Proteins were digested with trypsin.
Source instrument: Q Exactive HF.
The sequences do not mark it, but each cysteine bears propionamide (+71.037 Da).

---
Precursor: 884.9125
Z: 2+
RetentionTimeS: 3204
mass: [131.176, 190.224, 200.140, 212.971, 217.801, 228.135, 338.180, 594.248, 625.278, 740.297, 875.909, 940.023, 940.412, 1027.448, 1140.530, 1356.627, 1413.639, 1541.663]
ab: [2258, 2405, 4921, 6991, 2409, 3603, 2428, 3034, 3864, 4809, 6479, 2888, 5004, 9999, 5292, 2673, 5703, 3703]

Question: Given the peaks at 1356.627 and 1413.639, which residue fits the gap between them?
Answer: Subtraction gives 57.012, which matches the residue mass of glycine (G) (57.021).

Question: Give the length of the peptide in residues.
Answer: It contains 15 residues.

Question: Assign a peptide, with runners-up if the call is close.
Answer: QVQGSEISSIDEFCR
Probability: 0.99
Competing matches: nothing close

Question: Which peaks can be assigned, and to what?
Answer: 200.140 is a2; 228.135 is b2; 338.180 is b3-H2O; 625.278 is y4; 740.297 is y5; 875.909 is p-H2O^2; 940.412 is y7; 1027.448 is y8; 1140.530 is y9; 1356.627 is y11; 1413.639 is y12; 1541.663 is y13

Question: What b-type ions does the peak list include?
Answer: b2.

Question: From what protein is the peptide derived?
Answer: Vacuolar protein sorting-associated protein 28 homolog (VPS28, Q3T178), residues 83 to 97.

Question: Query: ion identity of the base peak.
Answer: m/z 1027.448: y8, the last 8 residues (SSIDEFCR), charge 1+.